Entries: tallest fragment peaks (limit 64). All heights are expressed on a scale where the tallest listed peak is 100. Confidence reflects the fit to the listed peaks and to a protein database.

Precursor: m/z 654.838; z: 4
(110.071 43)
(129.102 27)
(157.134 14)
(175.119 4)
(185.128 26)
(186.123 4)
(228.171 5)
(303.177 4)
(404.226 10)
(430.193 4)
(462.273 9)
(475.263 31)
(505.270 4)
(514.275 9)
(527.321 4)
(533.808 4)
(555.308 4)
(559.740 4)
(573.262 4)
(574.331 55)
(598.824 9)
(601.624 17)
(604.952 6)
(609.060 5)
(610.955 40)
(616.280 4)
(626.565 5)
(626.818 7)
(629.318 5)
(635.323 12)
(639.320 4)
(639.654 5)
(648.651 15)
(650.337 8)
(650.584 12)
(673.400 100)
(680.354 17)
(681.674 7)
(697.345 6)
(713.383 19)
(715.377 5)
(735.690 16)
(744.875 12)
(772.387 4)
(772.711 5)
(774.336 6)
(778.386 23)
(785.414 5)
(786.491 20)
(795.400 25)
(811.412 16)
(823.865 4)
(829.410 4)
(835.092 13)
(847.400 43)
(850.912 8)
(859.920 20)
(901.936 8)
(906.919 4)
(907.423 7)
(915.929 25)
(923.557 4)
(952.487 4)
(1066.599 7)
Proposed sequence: IAVKDADGKETEYSADHIVVATGAR
Reliability: 0.99
Molecular formula: C112H182N32O40 | Theoretical neutral mass: 2615.3191 Da | Intensity explained: 85% | Source protein: Dihydrolipoyl dehydrogenase (Celly_0193, F0RGK3) | Protein positions: 121-145 | Species: Cellulophaga lytica
Interpreted peaks:
(110.071 43) "imm H"
(129.102 27) "unknown"
(157.134 14) "a2+"
(175.119 4) "y1+"
(185.128 26) "b2+"
(186.123 4) "internal-GK"
(228.171 5) "internal-VK"
(303.177 4) "y3+"
(404.226 10) "y4+"
(430.193 4) "internal-KDAD"
(462.273 9) "y9++"
(475.263 31) "y5+"
(505.270 4) "b10-H2O++"
(514.275 9) "b10++"
(527.321 4) "b5+"
(533.808 4) "unknown"
(555.308 4) "y11++"
(559.740 4) "unknown"
(573.262 4) "unknown"
(574.331 55) "y6+"
(598.824 9) "y12++"
(601.624 17) "unknown"
(604.952 6) "unknown"
(609.060 5) "unknown"
(610.955 40) "b17+++"
(616.280 4) "unknown"
(626.565 5) "y24++++"
(626.818 7) "y24++++ isotope"
(629.318 5) "b12++"
(635.323 12) "y18+++"
(639.320 4) "unknown"
(639.654 5) "unknown"
(648.651 15) "b18+++"
(650.337 8) "precursor-H2O++++"
(650.584 12) "precursor-NH3++++"
(673.400 100) "y7+"
(680.354 17) "y13++"
(681.674 7) "b19+++"
(697.345 6) "y20+++"
(713.383 19) "b7+"
(715.377 5) "unknown"
(735.690 16) "y21+++"
(744.875 12) "y14++"
(772.387 4) "unknown"
(772.711 5) "unknown"
(774.336 6) "unknown"
(778.386 23) "y22+++"
(785.414 5) "unknown"
(786.491 20) "y8+"
(795.400 25) "y15++"
(811.412 16) "y23+++"
(823.865 4) "unknown"
(829.410 4) "unknown"
(835.092 13) "y24+++"
(847.400 43) "b16++"
(850.912 8) "y16-H2O++"
(859.920 20) "y16++"
(901.936 8) "unknown"
(906.919 4) "b17-H2O++"
(907.423 7) "b17-NH3++"
(915.929 25) "b17++"
(923.557 4) "unknown"
(952.487 4) "y18++"
(1066.599 7) "unknown"

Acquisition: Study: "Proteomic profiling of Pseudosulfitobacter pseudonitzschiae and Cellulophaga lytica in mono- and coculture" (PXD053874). Organisms in this study: Cellulophaga lytica and Pseudosulfitobacter pseudonitzschiae. The sample: material: cells from agar colonies; medium: RMAR agar (1.2% agar). Enzyme used for proteolysis: trypsin. MS2 spectra: HCD, acquired on Orbitrap Exploris 480.